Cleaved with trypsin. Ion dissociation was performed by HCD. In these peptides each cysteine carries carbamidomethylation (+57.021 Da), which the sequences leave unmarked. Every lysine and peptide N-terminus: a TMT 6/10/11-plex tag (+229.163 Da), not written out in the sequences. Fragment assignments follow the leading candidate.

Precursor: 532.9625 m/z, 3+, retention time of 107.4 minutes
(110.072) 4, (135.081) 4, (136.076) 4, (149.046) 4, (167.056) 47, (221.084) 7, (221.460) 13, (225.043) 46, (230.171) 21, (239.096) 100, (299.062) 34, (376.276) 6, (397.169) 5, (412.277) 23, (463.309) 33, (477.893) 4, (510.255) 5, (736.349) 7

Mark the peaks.
- 463.31: y2
- 412.28: b2-H3PO4
- 230.17: intact tag
- 736.35: b4
- 376.28: y1
- 510.26: b2
- 397.17: b1

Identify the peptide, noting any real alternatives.
S(+79.97)LPEIDGLSK
Reliability: 99%
Could also be: none close

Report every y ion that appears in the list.
y1 and y2.

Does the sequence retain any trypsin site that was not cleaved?
Missed sites: 0.

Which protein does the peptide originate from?
Calcium-dependent secretion activator 1 (Cadps, Q80TJ1), residues 219 to 228 (other genes whose proteins hold it: 1).